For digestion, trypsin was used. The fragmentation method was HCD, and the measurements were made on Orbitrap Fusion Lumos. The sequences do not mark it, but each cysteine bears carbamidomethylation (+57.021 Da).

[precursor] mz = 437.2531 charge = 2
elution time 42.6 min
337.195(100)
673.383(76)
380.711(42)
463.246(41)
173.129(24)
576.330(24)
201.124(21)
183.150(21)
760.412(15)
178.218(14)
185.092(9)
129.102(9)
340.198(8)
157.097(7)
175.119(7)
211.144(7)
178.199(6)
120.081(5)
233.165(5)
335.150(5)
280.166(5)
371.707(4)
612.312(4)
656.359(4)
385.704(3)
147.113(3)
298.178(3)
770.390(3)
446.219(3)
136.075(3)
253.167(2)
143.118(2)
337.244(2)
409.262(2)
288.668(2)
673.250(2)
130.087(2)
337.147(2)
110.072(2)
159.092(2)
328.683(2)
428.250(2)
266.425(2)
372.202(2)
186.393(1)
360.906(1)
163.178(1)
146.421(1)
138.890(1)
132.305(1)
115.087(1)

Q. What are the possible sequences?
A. ISPIKCR
ID confidence: 99%
Alternatives: none

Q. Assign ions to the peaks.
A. 175.119 = y1; 335.150 = y2; 463.246 = y3; 576.330 = y4; 288.668 = y4^2; 673.383 = y5; 337.195 = y5^2; 760.412 = y6; 380.711 = y6^2; 201.124 = b2; 298.178 = b3; 446.219 = y3-NH3; 656.359 = y5-NH3; 328.683 = y5-NH3^2; 371.707 = y6-H2O^2; 372.202 = y6-NH3^2; 280.166 = b3-H2O; 173.129 = a2; 428.250 = prec-H2O^2; 157.097 = internal SP-CO; 183.150 = internal PI-CO; 185.092 = internal SP; 211.144 = internal PI

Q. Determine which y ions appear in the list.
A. y1, y2, y3, y4, y5 and y6.

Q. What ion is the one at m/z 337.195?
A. The peak at m/z 337.195 belongs to y5^2, i.e. the last 5 residues (PIKCR), charge 2+.